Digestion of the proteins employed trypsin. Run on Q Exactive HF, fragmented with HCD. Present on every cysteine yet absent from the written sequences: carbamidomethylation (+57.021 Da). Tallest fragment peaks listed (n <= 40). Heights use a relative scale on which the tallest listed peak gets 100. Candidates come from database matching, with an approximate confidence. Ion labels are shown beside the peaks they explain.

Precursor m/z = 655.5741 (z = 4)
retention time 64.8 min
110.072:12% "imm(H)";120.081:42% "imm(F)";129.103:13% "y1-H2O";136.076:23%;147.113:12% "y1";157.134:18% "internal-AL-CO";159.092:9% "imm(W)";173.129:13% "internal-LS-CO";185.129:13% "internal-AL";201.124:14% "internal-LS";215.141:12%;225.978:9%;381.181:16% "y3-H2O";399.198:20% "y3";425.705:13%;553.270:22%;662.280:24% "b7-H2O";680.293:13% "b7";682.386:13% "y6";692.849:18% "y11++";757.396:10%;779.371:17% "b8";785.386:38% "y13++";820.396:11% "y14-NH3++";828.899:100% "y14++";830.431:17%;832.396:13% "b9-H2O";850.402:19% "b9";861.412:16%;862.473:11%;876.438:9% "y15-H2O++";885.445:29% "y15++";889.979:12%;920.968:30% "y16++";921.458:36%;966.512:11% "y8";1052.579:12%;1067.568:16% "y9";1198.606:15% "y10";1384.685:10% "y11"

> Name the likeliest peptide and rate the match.
TSM(+15.99)SGLSVALSGQWMTHFGIIHDK
ID confidence: 99%

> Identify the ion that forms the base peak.
The annotation at m/z 828.899 is y14++, which stands for the last 14 residues (SGQWMTHFGIIHDK), charge 2+.